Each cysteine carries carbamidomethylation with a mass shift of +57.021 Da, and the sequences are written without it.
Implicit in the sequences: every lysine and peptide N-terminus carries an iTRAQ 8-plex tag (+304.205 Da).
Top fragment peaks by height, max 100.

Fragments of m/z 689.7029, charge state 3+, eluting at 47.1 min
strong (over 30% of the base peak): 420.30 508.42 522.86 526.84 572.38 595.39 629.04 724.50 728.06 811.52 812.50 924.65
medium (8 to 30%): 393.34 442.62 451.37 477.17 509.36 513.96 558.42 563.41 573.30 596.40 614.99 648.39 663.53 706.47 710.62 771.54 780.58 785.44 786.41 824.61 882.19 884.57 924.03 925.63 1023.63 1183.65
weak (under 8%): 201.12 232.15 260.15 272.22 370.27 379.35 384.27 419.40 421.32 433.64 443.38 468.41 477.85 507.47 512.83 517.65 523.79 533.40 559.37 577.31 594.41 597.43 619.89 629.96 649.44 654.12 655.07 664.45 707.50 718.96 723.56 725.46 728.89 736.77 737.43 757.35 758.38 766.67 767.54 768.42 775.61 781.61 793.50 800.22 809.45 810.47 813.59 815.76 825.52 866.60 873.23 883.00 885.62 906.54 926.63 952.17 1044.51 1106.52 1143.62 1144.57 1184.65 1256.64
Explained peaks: y1 +K = 451.37, y2 +G = 508.42, y3 +S = 595.39, y4 +E = 724.50, y5 +S = 811.52, y6 +I = 924.65, y7 +V = 1023.63, y8 +C = 1183.65, y10^2 +HV = 710.62, y12^2 +LN[+0.9840] = 824.61, b1 +D = 420.30, b2 +L = 533.40, b3 +N[+0.9840] = 648.39, b4 +H = 785.44, b4^2 = 393.34, b5 +V = 884.57, b6 +C = 1044.51, b6^2 = 522.86, b7 +V = 1143.62, b7^2 = 572.38, b8 +I = 1256.64, b8^2 = 629.04, b11^2 +SES = 780.58, y4-H2O = 706.47, y5-H2O = 793.50, b6-H2O^2 = 513.96, b7-H2O^2 = 563.41, b9-H2O^2 = 663.53, b10-H2O^2 = 728.06, b11-H2O^2 = 771.54, b1 isotope = 421.32, y2 isotope = 509.36, y3 isotope = 596.40, b3 isotope = 649.44, y4 isotope = 725.46, b4 isotope = 786.41, y5 isotope = 812.50, b5 isotope = 885.62, y6 isotope = 925.63, b7 isotope = 1144.57, y8 isotope = 1184.65
Top candidate: DLN[+0.9840]HVCVISESGK
Probability correct: 0.98
Elemental formula: C74[13C]14H147N23[15N]2O29S
Calculated monoisotopic mass: 2066.0928 Da
Precursor error: -2.8 ppm
Intensity explained: 72%
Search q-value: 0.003
Precursor neutral mass: 2066.087 Da
Order not fixed by the main ion series: none

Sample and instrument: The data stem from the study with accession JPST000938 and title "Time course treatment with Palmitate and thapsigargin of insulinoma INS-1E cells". Organism of origin: Rattus rattus. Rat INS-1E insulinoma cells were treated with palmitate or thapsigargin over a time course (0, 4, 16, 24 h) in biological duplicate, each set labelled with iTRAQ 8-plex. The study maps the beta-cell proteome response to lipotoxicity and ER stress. The digestion used trypsin. Data were collected with CID fragmentation on LTQ Orbitrap Velos. The fragment scans are low resolution (about ±0.5 m/z).